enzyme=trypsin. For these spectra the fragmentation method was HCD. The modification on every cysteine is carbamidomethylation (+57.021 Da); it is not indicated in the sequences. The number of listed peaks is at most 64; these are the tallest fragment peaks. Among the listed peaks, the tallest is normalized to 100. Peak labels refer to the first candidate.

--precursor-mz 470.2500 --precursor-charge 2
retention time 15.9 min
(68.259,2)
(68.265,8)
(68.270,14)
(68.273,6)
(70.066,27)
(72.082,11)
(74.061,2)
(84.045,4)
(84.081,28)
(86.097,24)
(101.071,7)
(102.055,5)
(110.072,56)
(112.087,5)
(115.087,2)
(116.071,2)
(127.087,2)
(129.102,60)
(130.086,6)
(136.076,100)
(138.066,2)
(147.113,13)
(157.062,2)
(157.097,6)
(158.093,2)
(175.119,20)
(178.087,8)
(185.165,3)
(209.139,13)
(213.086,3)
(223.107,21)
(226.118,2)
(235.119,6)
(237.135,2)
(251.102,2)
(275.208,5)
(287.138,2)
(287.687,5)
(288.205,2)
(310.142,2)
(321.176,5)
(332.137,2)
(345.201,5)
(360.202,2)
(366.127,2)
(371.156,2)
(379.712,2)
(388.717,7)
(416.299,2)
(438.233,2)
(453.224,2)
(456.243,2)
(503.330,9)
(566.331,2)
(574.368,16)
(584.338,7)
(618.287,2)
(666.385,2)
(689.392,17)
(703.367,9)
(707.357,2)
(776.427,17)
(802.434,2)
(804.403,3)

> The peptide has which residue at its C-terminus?
Arginine, i.e. R.

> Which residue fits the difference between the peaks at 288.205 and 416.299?
The match is lysine (K): gap 128.094, residue mass 128.095.

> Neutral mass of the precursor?
Mass (neutral) 938.485 Da, computed as (m/z − 1.00728) × 2.

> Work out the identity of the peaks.
84.081 imm. K-NH3
86.097 imm. L/I
112.087 imm. R-NH3
136.076 imm. Y
158.093 y1-NH3
175.119 y1
223.107 a2
251.102 b2
287.687 y5++
288.205 y2
345.201 y6++
366.127 b3
379.712 y7-H2O++
388.717 y7++
416.299 y3
503.330 y4
574.368 y5
689.392 y6
776.427 y7

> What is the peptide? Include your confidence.
YSDASKLR
Confidence in the match: confident, 99%

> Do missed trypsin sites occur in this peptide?
Total missed: 1 (after K6).

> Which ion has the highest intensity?
mz=136.076; ion=imm. Y; description=the immonium ion of tyrosine

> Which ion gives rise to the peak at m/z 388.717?
m/z: 388.717 | Ion: y7++ | Description: the last 7 residues (SDASKLR), charge 2+